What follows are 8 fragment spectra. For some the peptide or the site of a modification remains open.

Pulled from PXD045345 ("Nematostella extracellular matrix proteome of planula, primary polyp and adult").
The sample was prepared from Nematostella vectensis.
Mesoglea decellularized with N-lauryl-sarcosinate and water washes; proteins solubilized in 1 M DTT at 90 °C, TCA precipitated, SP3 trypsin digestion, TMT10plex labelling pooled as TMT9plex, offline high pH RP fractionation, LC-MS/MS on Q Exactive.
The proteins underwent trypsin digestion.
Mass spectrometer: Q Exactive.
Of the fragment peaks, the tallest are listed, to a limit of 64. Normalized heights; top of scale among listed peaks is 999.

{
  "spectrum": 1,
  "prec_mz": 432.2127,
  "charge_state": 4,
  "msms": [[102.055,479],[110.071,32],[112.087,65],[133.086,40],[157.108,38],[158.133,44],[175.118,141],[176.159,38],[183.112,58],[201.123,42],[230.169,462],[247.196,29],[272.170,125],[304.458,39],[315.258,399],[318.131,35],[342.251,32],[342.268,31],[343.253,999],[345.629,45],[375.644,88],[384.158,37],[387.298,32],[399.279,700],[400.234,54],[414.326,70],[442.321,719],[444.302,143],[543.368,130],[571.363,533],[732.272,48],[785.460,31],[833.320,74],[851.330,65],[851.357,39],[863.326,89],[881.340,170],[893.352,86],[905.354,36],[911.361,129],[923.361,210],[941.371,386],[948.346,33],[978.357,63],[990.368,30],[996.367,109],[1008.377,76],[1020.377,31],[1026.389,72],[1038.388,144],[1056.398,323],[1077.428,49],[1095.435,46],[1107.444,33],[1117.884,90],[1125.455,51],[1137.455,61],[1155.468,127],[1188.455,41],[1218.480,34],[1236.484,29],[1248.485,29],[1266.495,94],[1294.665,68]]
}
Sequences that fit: unassigned

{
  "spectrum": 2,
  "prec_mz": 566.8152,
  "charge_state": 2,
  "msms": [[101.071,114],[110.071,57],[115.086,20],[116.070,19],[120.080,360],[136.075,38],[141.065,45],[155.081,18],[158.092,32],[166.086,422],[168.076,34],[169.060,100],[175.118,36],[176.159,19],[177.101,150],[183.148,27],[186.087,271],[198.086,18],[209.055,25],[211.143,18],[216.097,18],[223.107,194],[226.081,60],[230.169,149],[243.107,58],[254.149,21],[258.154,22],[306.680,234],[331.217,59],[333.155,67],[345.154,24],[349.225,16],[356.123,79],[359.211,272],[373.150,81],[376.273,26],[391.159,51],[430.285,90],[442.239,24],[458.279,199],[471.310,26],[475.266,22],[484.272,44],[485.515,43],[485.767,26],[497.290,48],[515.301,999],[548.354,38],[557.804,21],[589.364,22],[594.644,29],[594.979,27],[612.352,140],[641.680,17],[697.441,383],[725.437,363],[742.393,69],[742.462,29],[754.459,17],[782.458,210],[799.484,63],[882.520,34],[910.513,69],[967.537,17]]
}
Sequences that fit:
1. [TMT6plex]-EVGPLGQGF (0.99)
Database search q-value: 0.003
Specificity: one end was not made by the enzyme
Marked peaks:
* 101.071 = immonium Q
* 120.080 = immonium F
* 155.081 = GP internal
* 158.092 = GQ-CO internal
* 166.086 = y1
* 183.148 = PL-CO internal
* 186.087 = GQ internal
* 211.143 = PL internal
* 223.107 = y2
* 230.169 = whole tag
* 243.107 = GQG internal
* 254.149 = VGP internal
* 331.217 = a1
* 333.155 = y3-H2O
* 359.211 = b1
* 391.159 = y4-NH3
* 430.285 = a2
* 458.279 = b2
* 497.290 = b3-H2O
* 515.301 = b3
* 557.804 = prec-H2O^2
* 612.352 = b4
* 697.441 = a5
* 725.437 = b5
* 754.459 = a6
* 782.458 = b6
* 882.520 = a7
* 910.513 = b7
* 967.537 = b8

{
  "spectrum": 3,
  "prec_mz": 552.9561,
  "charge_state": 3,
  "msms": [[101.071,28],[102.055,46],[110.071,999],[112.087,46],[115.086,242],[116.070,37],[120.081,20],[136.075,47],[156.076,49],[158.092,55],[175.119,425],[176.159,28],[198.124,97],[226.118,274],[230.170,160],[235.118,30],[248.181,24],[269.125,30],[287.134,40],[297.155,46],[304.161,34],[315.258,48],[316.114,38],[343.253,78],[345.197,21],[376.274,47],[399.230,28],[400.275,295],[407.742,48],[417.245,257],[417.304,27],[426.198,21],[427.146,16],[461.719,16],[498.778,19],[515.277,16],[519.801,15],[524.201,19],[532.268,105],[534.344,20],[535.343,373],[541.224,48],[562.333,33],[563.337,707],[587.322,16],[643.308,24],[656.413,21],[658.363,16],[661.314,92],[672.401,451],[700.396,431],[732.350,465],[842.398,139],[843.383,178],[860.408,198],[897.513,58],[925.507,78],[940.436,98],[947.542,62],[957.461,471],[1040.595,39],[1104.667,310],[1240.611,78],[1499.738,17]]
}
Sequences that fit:
1. [TMT6plex]-LGYHPQAEDIER (0.99)
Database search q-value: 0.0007
Specificity: one end was not made by the enzyme
Marked peaks:
* 101.071 = immonium Q
* 102.055 = immonium E
* 110.071 = immonium H
* 112.087 = immonium R-NH3
* 136.075 = immonium Y
* 158.092 = y1-NH3
* 175.119 = y1
* 198.124 = PQ-CO internal
* 226.118 = PQ internal
* 230.170 = whole tag
* 235.118 = HP internal
* 287.134 = y2-NH3
* 297.155 = PQA internal
* 304.161 = y2
* 315.258 = a1
* 316.114 = AED internal
* 343.253 = b1
* 399.230 = b5^2
* 400.275 = b2
* 417.245 = y3
* 426.198 = PQAE internal
* 498.778 = b7^2
* 532.268 = y4
* 535.343 = a3
* 541.224 = PQAED internal
* 563.337 = b3
* 643.308 = y5-H2O
* 661.314 = y5
* 672.401 = a4
* 700.396 = b4
* 732.350 = y6
* 842.398 = y7-H2O
* 843.383 = y7-NH3
* 860.408 = y7
* 897.513 = a6
* 925.507 = b6
* 940.436 = y8-NH3
* 957.461 = y8
* 1240.611 = b9

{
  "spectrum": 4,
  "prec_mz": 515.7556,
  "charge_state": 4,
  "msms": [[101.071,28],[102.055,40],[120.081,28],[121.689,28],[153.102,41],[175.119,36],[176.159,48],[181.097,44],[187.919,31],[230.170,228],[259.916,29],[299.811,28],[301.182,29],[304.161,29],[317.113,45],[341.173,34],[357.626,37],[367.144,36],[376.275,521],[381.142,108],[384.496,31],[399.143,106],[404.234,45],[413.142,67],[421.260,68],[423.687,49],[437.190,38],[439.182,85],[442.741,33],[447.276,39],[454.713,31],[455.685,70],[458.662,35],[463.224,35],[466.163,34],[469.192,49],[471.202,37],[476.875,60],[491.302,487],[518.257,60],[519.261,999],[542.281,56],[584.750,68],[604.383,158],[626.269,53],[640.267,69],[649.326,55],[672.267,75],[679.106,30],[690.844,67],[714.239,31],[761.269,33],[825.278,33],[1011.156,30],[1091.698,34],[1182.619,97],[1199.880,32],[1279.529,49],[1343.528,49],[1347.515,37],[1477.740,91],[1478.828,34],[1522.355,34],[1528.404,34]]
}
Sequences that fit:
1. [TMT6plex]-SSDPM[Oxidation]DVAEQILDK[TMT6plex] plus a calcium ion in place of two protons (+37.947 Da), site not determined (0.70)
2. [TMT6plex]-SSDP[Oxidation]MDVAEQILDK[TMT6plex] with a calcium ion in place of two protons (+37.947 Da); the site is not settled (0.20)
Too few site-determining ions to place the modification firmly.
Marked peaks (first sequence):
* 101.071 = immonium Q
* 230.170 = whole tag
* 376.275 = y1
* 404.234 = b2
* 466.163 = VAE[Cation:Ca]Q internal
* 491.302 = y2
* 519.261 = b3
* 542.281 = y7^2
* 604.383 = y3
* 649.326 = y9^2
* 1182.619 = y8
* 1279.529 = b10-CH4SO
* 1343.528 = b10
* 1477.740 = y11-CH4SO

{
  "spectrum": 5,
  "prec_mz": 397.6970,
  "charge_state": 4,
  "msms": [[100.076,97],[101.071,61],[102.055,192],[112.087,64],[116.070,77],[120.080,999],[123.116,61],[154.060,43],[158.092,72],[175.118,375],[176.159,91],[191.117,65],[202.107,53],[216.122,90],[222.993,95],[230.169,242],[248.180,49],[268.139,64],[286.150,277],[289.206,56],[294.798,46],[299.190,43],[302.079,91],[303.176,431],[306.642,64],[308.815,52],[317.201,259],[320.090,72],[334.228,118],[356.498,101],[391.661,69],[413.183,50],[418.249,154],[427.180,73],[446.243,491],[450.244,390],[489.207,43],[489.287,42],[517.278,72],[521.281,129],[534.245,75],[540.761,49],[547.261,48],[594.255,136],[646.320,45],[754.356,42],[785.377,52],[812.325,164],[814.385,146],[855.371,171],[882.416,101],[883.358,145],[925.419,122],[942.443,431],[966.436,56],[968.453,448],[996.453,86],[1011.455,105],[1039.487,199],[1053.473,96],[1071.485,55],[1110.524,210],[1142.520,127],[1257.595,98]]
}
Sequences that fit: unknown

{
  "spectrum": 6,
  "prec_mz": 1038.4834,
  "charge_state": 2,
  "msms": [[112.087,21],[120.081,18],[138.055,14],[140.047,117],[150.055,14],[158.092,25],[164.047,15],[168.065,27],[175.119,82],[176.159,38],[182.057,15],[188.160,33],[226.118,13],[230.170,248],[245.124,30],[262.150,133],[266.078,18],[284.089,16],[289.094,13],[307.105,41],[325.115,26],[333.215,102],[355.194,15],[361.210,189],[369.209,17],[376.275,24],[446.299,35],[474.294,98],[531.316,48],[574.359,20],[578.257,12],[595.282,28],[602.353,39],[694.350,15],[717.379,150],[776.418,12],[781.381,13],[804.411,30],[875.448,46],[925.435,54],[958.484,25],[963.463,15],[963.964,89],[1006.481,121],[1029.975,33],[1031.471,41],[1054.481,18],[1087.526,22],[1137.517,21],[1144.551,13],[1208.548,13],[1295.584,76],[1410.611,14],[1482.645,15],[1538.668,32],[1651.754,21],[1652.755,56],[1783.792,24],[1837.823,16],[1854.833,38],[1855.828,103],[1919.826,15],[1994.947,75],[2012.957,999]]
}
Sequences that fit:
1. [TMT6plex]-MLGADSAM[Oxidation]EGSSVGFESR (0.99)
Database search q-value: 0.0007
Specificity: one end was not made by the enzyme
Marked peaks:
* 112.087 = immonium R-NH3
* 120.081 = immonium F
* 158.092 = y1-NH3
* 175.119 = y1
* 230.170 = whole tag
* 245.124 = y2-NH3
* 262.150 = y2
* 333.215 = a1
* 361.210 = b1
* 446.299 = a2
* 474.294 = b2
* 531.316 = b3
* 574.359 = a4
* 578.257 = y5-NH3
* 595.282 = y5
* 602.353 = b4
* 694.350 = y6
* 717.379 = b5
* 776.418 = a6
* 781.381 = y7
* 804.411 = b6
* 875.448 = b7
* 925.435 = y9
* 958.484 = b8-CH4SO
* 1006.481 = prec-CH4SO^2
* 1029.975 = prec-NH3^2
* 1054.481 = y10
* 1087.526 = b9-CH4SO
* 1137.517 = y11-CH4SO
* 1144.551 = b10-CH4SO
* 1208.548 = b10
* 1295.584 = b11
* 1410.611 = y14-CH4SO
* 1538.668 = y16-CH4SO
* 1651.754 = y17-CH4SO

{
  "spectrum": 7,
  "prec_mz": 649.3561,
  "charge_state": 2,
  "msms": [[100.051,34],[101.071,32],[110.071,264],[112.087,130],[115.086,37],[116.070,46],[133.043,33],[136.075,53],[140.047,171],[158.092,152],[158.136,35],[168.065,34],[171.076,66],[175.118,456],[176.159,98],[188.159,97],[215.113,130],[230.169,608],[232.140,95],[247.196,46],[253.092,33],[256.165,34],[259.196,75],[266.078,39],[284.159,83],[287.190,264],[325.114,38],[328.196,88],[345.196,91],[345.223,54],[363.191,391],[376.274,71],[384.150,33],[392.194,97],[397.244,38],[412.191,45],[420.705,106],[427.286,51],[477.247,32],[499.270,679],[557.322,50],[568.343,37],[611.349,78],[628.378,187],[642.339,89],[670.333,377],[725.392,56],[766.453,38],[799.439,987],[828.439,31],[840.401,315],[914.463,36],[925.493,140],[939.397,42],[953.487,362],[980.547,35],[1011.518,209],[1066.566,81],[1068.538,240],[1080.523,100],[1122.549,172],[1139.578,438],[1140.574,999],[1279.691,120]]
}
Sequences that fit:
1. [TMT6plex]-GPDGNP[Oxidation]GLLGR (0.75)
Marked peaks:
* 112.087 = immonium R-NH3
* 158.092 = y1-NH3
* 171.076 = P[Oxidation]G internal
* 175.118 = y1
* 215.113 = y2-NH3
* 230.169 = whole tag
* 232.140 = y2
* 259.196 = a1
* 284.159 = P[Oxidation]GL internal
* 287.190 = b1
* 328.196 = y3-NH3
* 345.223 = y3
* 384.150 = PDGN internal
* 397.244 = P[Oxidation]GLL internal
* 499.270 = b3
* 611.349 = y6-NH3
* 628.378 = y6
* 642.339 = a5
* 670.333 = b5
* 725.392 = y7-NH3
* 799.439 = y8
* 840.401 = b7
* 914.463 = y9
* 925.493 = a8
* 953.487 = b8
* 1011.518 = y10
* 1066.566 = b9

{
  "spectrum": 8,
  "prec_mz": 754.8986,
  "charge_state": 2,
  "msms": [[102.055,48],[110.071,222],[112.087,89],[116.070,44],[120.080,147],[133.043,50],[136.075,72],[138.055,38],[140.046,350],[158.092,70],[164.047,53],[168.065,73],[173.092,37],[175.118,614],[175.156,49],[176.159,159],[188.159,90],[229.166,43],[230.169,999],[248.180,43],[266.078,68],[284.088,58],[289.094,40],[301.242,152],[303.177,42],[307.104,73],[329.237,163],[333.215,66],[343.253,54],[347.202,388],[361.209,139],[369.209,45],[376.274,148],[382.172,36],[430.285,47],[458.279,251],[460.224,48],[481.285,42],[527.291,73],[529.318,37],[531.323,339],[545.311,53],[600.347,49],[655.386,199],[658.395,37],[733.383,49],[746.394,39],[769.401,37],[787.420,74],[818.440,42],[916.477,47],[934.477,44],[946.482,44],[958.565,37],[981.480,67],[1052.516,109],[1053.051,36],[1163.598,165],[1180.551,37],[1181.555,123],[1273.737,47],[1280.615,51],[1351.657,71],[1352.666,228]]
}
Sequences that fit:
1. [TMT6plex]-VEAGGGSFLDTAR (0.99)
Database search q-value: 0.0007
Specificity: one end was not made by the enzyme
Marked peaks:
* 102.055 = immonium E
* 112.087 = immonium R-NH3
* 120.080 = immonium F
* 158.092 = y1-NH3
* 175.118 = y1
* 230.169 = whole tag
* 301.242 = a1
* 329.237 = b1
* 347.202 = y3
* 430.285 = a2
* 458.279 = b2
* 529.318 = b3
* 769.401 = b7-H2O
* 787.420 = b7
* 916.477 = b8-H2O
* 934.477 = b8
* 1180.551 = y12